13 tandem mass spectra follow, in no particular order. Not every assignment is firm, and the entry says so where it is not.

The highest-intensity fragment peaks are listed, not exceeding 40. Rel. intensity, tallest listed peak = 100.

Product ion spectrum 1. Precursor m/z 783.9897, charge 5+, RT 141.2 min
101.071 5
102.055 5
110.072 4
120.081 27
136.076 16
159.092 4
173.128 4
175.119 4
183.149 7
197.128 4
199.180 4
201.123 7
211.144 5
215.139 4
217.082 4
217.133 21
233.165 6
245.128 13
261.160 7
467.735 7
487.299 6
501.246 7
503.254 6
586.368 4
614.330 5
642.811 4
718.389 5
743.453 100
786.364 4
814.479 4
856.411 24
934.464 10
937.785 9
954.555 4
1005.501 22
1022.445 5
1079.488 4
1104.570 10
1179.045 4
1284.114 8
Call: VREFSVTDAVPFPISLIWNHDSEDTEGVHEVFSR via the M+1 peak, 60%
Peak labels:
175.119,y1
1022.445,y17²⁺
1179.045,y20²⁺
786.364,y20³⁺
1284.114,y22²⁺
856.411,y22³⁺
937.785,y24³⁺
718.389,b6
934.464,b8
467.735,b8²⁺
1005.501,b9
503.254,b9²⁺
1104.570,b10
120.081,b2-NH3²⁺
173.128,int VT-CO
183.149,int PI-CO
197.128,int VP
201.123,int VT
211.144,int PI
217.082,int TD
217.133,int PF-CO
245.128,int PF
102.055,imm. E
110.072,imm. H
159.092,imm. W

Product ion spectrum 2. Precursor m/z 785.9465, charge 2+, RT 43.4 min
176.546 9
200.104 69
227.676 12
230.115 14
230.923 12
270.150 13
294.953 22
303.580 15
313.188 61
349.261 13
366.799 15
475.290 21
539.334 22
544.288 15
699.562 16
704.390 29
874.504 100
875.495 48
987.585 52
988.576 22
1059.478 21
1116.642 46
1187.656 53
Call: AQLAAQ[+0.9840]LGLTQTQVK, 98%
Theoretical neutral mass: 1569.8726 Da
Backbone bonds with an ion: 8 of 14
Protein's organism: Homo sapiens
Peak labels:
475.290,y4
704.390,y6
874.504,y8
987.585,y9
1116.642,y10
1187.656,y11
200.104,b2
313.188,b3
230.115,int TQ

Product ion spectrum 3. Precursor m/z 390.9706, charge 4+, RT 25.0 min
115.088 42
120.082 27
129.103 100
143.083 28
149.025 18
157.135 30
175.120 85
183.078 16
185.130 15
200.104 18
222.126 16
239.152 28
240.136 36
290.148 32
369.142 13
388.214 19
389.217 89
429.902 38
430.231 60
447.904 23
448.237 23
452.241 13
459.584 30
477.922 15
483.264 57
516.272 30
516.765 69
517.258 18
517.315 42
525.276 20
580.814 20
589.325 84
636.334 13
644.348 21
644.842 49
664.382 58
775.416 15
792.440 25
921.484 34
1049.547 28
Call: IAAQKQEQFKVDR, 99%
Theoretical neutral mass: 1559.8420 Da
Backbone bonds with an ion: 11 of 12
Protein's organism: Homo sapiens
Peak labels:
175.120,y1
290.148,y2
389.217,y3
517.315,y4
664.382,y5
792.440,y6
921.484,y7
1049.547,y8
525.276,y8²⁺
589.325,y9²⁺
459.584,y11³⁺
483.264,y12³⁺
185.130,b2
775.416,y6-NH3
388.214,y6-NH3²⁺
452.241,y7-H2O²⁺
516.272,y8-H2O²⁺
516.765,y8-NH3²⁺
580.814,y9-NH3²⁺
644.348,y10-H2O²⁺
644.842,y10-NH3²⁺
157.135,a2
115.088,int AA-CO
143.083,int AA
200.104,int AQ
120.082,imm. F

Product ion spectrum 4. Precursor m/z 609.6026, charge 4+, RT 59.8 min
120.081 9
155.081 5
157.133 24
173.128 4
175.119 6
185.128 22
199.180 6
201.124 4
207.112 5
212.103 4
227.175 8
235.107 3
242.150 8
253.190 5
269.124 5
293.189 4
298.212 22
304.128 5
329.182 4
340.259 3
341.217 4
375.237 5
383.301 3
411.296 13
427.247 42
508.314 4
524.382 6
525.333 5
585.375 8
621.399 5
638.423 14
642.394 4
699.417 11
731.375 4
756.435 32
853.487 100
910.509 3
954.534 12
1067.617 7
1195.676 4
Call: ALLLLNPASFSIQLTPGGGPLSLR, 99%
Theoretical neutral mass: 2434.3948 Da
Backbone bonds with an ion: 15 of 23
Protein's organism: Homo sapiens
Peak labels:
175.119,y1
375.237,y3
585.375,y5
293.189,y5²⁺
642.394,y6
699.417,y7
756.435,y8
853.487,y9
427.247,y9²⁺
954.534,y10
1067.617,y11
1195.676,y12
185.128,b2
298.212,b3
411.296,b4
524.382,b5
638.423,b6
621.399,b6-NH3
157.133,a2
383.301,a4
155.081,int PG
173.128,int SI-CO
199.180,int LL-CO
201.124,int SI
207.112,int SF-CO
212.103,int NP
227.175,int LL
235.107,int SF
242.150,int IQ
269.124,int PGGG
329.182,int SIQ
340.259,int LLL
341.217,int LLN
120.081,imm. F

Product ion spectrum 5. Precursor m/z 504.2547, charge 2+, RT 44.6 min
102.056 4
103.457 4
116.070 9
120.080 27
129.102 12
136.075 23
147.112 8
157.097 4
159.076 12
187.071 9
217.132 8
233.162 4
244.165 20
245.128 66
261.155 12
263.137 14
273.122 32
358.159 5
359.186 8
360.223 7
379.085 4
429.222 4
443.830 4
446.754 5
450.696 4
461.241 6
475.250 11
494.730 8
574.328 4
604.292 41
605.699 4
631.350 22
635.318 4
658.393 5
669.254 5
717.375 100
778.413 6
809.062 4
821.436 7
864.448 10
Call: [+42.0106]-TFIEDVNK, 99%
Theoretical neutral mass: 1006.4971 Da
Backbone bonds with an ion: 7 of 7
Protein's organism: Homo sapiens
Peak labels:
147.112,y1
261.155,y2
360.223,y3
475.250,y4
604.292,y5
717.375,y6
864.448,y7
129.102,y1-H2O
273.122,b2-H2O
116.070,a1
263.137,a2
358.159,int IED
102.056,imm. E
120.080,imm. F

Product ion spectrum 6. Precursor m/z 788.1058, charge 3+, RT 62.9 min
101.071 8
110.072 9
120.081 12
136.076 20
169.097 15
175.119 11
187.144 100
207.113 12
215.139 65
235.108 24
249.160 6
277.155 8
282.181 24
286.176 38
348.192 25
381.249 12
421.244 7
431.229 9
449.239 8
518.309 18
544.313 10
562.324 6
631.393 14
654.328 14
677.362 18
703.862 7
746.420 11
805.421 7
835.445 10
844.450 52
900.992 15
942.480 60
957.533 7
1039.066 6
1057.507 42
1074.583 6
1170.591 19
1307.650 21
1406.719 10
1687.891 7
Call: TLAYLLPAIVHIN[+0.9840]HQPYLER, 99%
Theoretical neutral mass: 2361.2845 Da
Backbone bonds with an ion: 13 of 19
Protein's organism: Homo sapiens
Peak labels:
175.119,y1
677.362,y5
805.421,y6
942.480,y7
1057.507,y8
1170.591,y9
1307.650,y10
654.328,y10²⁺
1406.719,y11
703.862,y11²⁺
1687.891,y14
844.450,y14²⁺
900.992,y15²⁺
957.533,y16²⁺
1039.066,y17²⁺
1074.583,y18²⁺
215.139,b2
286.176,b3
449.239,b4
562.324,b5
835.445,y14-H2O²⁺
431.229,b4-H2O
544.313,b5-H2O
187.144,a2
421.244,a4
169.097,int PA
207.113,int AY-CO
235.108,int AY
249.160,int YL-CO
277.155,int YL
282.181,int LPA
348.192,int LAY
381.249,int PAIV
518.309,int PAIVH
631.393,int PAIVHI
101.071,imm. Q
110.072,imm. H
136.076,imm. Y

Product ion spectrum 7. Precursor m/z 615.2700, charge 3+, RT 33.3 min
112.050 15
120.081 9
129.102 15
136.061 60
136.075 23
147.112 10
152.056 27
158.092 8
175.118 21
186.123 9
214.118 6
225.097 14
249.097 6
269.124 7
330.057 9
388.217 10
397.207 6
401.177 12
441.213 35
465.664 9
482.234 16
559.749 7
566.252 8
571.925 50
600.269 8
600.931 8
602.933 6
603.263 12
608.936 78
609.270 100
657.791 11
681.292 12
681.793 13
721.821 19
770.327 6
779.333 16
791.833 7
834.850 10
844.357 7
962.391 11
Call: ERDQGGFGDRNEYGSR via the M+1 peak, 90%
Theoretical neutral mass: 1841.8041 Da
Backbone bonds with an ion: 8 of 15
Protein's organism: Homo sapiens
Peak labels:
175.118,y1
482.234,y4
441.213,y7²⁺
657.791,y12²⁺
721.821,y13²⁺
779.333,y14²⁺
571.925,y15³⁺
401.177,b3
962.391,b9
559.749,b10²⁺
681.292,b12²⁺
834.850,b15²⁺
158.092,y1-NH3
770.327,y14-H2O²⁺
269.124,b2-NH3
608.936,p-H2O³⁺
609.270,p-NH3³⁺
120.081,imm. F
136.075,imm. Y
681.793,b12²⁺ M+1

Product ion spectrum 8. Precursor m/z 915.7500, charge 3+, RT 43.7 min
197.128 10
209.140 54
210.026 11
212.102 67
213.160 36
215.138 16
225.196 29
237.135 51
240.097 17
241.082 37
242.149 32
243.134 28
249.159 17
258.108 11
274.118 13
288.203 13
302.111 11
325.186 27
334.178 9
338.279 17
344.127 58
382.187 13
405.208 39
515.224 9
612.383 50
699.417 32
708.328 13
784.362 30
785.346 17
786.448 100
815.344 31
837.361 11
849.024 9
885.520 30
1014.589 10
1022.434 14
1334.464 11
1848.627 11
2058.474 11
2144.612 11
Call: HVYDNWPMDWEEEQVSSPNILR via the M+1 peak, 90%
Theoretical neutral mass: 2743.2337 Da
Backbone bonds with an ion: 8 of 21
Protein's organism: Homo sapiens
Peak labels:
288.203,y2
612.383,y5
699.417,y6
786.448,y7
885.520,y8
237.135,b2
515.224,b4
815.344,b6
382.187,b3-H2O
209.140,a2
325.186,int PNI
344.127,int PMD

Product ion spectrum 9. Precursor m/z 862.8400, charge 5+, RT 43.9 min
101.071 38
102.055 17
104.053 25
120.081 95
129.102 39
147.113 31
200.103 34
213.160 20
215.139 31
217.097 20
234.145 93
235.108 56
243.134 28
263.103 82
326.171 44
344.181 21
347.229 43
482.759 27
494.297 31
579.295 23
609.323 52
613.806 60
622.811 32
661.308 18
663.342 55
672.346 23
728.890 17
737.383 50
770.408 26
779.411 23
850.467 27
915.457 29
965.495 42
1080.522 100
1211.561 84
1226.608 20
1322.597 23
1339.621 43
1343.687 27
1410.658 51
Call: FDPAKLDQIESVITATSANTQLVLETLAQMDDLQDFLSK via the M+1 peak, 55% or FDPAKLDQIESVITATSAN[+0.9840]TQLVLETLAQMDDLQDFLSK, 20% or FDPAKLDQIESVITATSANTQ[+0.9840]LVLETLAQMDDLQDFLSK, 15%
Protein's organism: Homo sapiens
Peak labels, assuming the first:
147.113,y1
234.145,y2
347.229,y3
494.297,y4
609.323,y5
737.383,y6
850.467,y7
965.495,y8
1080.522,y9
1211.561,y10
1339.621,y11
1410.658,y12
263.103,b2
915.457,b8
579.295,b10²⁺
622.811,b11²⁺
1343.687,b12
672.346,b12²⁺
728.890,b13²⁺
779.411,b14²⁺
129.102,y1-H2O
1322.597,y11-NH3
661.308,y11-H2O²⁺
1226.608,b11-H2O
613.806,b11-H2O²⁺
663.342,b12-H2O²⁺
770.408,b14-H2O²⁺
235.108,a2
200.103,int AQ
213.160,int VI
215.139,int IT
243.134,int IE
326.171,int LET-H2O
344.181,int LET
101.071,imm. Q
102.055,imm. E
104.053,imm. M
120.081,imm. F

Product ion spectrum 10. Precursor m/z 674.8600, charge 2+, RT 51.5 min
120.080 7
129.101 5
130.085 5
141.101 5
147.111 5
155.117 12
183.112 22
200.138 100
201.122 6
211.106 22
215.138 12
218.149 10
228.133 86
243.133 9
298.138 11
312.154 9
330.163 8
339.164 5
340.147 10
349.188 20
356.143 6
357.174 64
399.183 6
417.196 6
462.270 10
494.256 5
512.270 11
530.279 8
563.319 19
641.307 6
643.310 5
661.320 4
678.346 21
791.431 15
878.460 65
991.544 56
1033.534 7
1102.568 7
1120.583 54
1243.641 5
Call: NLEISIDTLMAK via the M+1 peak, 90%
Theoretical neutral mass: 1346.7116 Da
Backbone bonds with an ion: 10 of 11
Protein's organism: Homo sapiens
Peak labels:
147.111,y1
218.149,y2
349.188,y3
462.270,y4
563.319,y5
678.346,y6
791.431,y7
878.460,y8
991.544,y9
1120.583,y10
228.133,b2
357.174,b3
129.101,y1-H2O
130.085,y1-NH3
201.122,y2-NH3
661.320,y6-NH3
1102.568,y10-H2O
211.106,b2-NH3
339.164,b3-H2O
340.147,b3-NH3
200.138,a2
215.138,int TL
243.133,int LE
312.154,int EIS-H2O
330.163,int EIS
417.196,int SIDT

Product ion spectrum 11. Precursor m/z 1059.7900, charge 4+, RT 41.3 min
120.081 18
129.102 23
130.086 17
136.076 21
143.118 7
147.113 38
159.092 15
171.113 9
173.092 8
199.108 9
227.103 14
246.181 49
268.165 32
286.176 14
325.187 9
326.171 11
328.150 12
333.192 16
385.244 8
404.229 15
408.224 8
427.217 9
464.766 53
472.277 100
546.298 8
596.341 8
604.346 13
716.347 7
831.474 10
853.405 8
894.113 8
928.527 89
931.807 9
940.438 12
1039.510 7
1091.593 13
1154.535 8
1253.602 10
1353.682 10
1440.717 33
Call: ANPTVTLFPPSSEELQANKATLVC[+57.0215]LISDFYPGAVTVAWK via the M+1 peak, 20% or AN[+0.9840]PTVTLFPPSSEELQANKATLVC[+57.0215]LISDFYPGAVTVAWK, 15% or ANPTVTLFPPSSEELQAN[+0.9840]KATLVC[+57.0215]LISDFYPGAVTVAWK, 15% or ANPTVTLFPPSSEELQ[+0.9840]ANKATLVC[+57.0215]LISDFYPGAVTVAWK, 10%
Peak labels, assuming the first:
147.113,y1
333.192,y2
404.229,y3
604.346,y5
831.474,y8
928.527,y9
464.766,y9²⁺
1091.593,y10
546.298,y10²⁺
1353.682,y12
1440.717,y13
129.102,y1-H2O
130.086,y1-NH3
143.118,int AV-CO
171.113,int AV
173.092,int AT
199.108,int PT
268.165,int ATL-H2O
286.176,int ATL
325.187,int PGAV
385.244,int ATLV
120.081,imm. F
136.076,imm. Y
159.092,imm. W

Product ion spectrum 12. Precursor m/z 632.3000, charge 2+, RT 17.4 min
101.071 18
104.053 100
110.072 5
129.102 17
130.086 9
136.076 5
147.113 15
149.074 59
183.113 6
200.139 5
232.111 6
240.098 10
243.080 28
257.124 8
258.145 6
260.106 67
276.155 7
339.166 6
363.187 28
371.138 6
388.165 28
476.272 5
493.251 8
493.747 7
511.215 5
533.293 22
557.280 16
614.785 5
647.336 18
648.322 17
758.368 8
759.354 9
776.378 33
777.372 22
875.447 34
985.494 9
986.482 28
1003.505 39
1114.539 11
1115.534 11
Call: MQQVENGLSEK via the M+1 peak, 90%
Theoretical neutral mass: 1261.5973 Da
Backbone bonds with an ion: 9 of 10
Protein's organism: Homo sapiens
Peak labels:
147.113,y1
276.155,y2
363.187,y3
476.272,y4
533.293,y5
647.336,y6
776.378,y7
875.447,y8
1003.505,y9
260.106,b2
388.165,b3
129.102,y1-H2O
130.086,y1-NH3
258.145,y2-H2O
758.368,y7-H2O
759.354,y7-NH3
985.494,y9-H2O
986.482,y9-NH3
493.251,y9-H2O²⁺
493.747,y9-NH3²⁺
1114.539,y10-NH3
557.280,y10-H2O²⁺
243.080,b2-NH3
371.138,b3-NH3
232.111,a2
257.124,int QQ
101.071,imm. Q
104.053,imm. M
1115.534,y10-NH3 M+1

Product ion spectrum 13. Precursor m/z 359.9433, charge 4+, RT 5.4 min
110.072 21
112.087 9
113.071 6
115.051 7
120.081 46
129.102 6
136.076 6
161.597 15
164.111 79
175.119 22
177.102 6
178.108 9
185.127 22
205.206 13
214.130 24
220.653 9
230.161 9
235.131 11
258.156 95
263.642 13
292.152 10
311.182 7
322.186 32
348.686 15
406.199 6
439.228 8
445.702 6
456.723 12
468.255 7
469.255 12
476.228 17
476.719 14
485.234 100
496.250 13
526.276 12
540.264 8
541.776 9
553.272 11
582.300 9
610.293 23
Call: RTPIGTDRNHNR, 99%
Theoretical neutral mass: 1435.7393 Da
Backbone bonds with an ion: 8 of 11
Protein's organism: Homo sapiens
Peak labels:
175.119,y1
540.264,y4
348.686,y5²⁺
406.199,y6²⁺
456.723,y7²⁺
485.234,y8²⁺
541.776,y9²⁺
258.156,b2
178.108,b3²⁺
476.228,y8-H2O²⁺
476.719,y8-NH3²⁺
230.161,a2
110.072,imm. H
112.087,imm. R-NH3

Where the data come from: organism=Homo sapiens. Digestion was done with trypsin. Note that fragmentation was by HCD.